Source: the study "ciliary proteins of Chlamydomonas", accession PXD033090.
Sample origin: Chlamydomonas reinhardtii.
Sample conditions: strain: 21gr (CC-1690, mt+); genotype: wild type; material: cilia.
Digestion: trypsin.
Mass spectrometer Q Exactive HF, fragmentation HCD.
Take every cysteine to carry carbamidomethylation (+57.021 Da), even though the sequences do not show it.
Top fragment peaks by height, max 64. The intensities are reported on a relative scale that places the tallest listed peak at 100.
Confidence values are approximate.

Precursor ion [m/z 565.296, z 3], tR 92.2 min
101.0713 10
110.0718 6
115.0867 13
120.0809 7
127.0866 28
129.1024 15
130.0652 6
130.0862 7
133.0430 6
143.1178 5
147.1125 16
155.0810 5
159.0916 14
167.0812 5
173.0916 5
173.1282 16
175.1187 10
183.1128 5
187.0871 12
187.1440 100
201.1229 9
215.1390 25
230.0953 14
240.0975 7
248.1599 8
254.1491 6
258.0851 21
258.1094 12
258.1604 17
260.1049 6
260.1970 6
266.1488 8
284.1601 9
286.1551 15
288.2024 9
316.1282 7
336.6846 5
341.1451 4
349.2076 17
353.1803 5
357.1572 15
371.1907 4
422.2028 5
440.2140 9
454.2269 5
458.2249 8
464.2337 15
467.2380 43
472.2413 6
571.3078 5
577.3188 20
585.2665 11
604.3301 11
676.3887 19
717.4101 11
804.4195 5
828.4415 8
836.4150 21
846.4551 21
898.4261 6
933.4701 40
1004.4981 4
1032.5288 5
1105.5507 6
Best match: TISSTVTAPCVLDTTK
Confidence: 99%
PTMs: only the fixed ones | Molecular formula: C71H124N18O27S | Monoisotopic mass: 1692.8604 Da | Backbone bonds with an ion: 11 of 15 | Measured neutral mass: 1692.866 Da
Marked peaks: 129.10 y1-H2O | 130.09 y1-NH3 | 133.04 immonium C(cam) | 147.11 y1 | 155.08 int. TA-H2O | 173.09 int. TA | 173.13 int. IS-CO | 183.11 int. IS-H2O | 187.14 a2 | 201.12 int. IS | 215.14 b2 | 248.16 y2 | 260.10 int. CV | 284.16 b3-H2O | 349.21 y3 | 357.16 int. PCV | 371.19 b4-H2O | 464.23 y4 | 467.24 y8++ | 472.24 b5-H2O | 571.31 b6-H2O | 577.32 y5 | 585.27 int. PCVLD | 676.39 y6 | 836.42 y7 | 933.47 y8 | 1004.50 y9 | 1105.55 y10